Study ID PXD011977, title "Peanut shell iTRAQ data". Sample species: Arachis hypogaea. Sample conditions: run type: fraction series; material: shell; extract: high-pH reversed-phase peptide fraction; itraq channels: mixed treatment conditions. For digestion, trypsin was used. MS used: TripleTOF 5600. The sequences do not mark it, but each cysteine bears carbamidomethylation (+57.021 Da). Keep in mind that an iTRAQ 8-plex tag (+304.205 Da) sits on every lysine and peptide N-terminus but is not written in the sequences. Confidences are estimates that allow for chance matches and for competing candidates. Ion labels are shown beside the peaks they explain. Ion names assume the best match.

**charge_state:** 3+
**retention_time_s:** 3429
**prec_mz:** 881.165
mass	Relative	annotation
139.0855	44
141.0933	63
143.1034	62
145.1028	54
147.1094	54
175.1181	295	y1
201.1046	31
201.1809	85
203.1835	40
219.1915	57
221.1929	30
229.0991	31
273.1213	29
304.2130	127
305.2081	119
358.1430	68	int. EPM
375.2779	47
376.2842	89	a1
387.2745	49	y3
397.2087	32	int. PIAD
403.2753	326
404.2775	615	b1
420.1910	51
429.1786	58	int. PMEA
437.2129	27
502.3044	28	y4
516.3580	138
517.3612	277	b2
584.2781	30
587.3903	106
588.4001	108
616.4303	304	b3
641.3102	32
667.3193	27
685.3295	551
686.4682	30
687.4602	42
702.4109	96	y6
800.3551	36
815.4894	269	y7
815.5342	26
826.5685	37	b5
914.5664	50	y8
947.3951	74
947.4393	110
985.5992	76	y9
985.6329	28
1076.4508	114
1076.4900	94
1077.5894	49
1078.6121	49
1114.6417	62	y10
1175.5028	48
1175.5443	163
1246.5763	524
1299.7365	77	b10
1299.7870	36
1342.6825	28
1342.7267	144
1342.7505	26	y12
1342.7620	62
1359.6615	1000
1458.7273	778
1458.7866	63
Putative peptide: VLVPIADGTEPMEAVITVDVLR (99%)
PTMs: only the fixed ones | Elemental formula: C111[13C]7H201N28[15N]O36S | Explained intensity: 30% | Cleavages seen: 13 of 21 | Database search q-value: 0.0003 | Precursor neutral mass: 2640.473 Da | Order not shown by the fragments: P4-I5, A6-E10, P11-M12, T17-V18, V20-L21
Likely co-fragmented peptide: VIAVEFDTFFDR (2+, m/z 881.97): y3 437.2129, y4 584.2781, b3 588.4001, y5 685.3295, y6 800.3551